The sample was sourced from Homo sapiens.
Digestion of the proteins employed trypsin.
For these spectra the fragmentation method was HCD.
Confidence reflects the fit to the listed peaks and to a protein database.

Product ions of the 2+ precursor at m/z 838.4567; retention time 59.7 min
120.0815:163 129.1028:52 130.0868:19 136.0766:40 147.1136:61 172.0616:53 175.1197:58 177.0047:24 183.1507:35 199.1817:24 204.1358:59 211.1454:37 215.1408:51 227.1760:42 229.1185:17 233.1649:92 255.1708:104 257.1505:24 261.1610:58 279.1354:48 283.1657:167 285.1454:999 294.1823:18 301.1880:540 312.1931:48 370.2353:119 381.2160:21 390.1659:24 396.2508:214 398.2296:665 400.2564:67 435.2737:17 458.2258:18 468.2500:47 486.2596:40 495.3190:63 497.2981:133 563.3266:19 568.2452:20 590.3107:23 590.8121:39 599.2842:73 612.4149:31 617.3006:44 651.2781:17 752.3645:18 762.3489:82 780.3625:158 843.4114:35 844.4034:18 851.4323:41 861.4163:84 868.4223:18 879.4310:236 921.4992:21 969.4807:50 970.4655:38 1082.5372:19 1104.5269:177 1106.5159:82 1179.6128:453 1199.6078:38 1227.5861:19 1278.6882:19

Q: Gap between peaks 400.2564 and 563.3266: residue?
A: Taking the difference yields 163.0702, in agreement with tyrosine (Y), residue mass 163.0633.

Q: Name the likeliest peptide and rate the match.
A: (+42.01)-ELLVPLTSSMYVPGK (high)

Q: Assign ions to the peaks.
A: 285.1454 [b2]; 398.2296 [b3]; 301.1880 [y3]; 1179.6128 [y11]; 497.2981 [b4]; 370.2353 [a3]; 400.2564 [y4]; 147.1136 [y1]; 204.1358 [y2]; 172.0616 [b1]; 129.1028 [y1-H2O]; 215.1408 [internal-LT]; 969.4807 [y9]; 312.1931 [internal-PLT]; 617.3006 [internal-PLTSSM]; 227.1760 [internal-LL]; 136.0766 [Imm-Y]; 486.2596 [internal-PLTSS]; 211.1454 [internal-PL]; 183.1507 [internal-PL-CO]; 199.1817 [internal-LL-CO]; 257.1505 [a2]; 590.3107 [y11++]; 1278.6882 [y12]; 130.0868 [y1-NH3]; 563.3266 [y5]; 868.4223 [y8]; 294.1823 [internal-PLT-H2O]

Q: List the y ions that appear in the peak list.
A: y1, y2, y3, y4, y5, y8, y9, y11 and y12.

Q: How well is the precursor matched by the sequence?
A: Computed m/z 838.4524, giving +5.1 ppm error.

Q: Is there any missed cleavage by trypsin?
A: Zero.

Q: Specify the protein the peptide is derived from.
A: Prefoldin subunit 5 (PFDN5, Q99471), residues 61 to 75.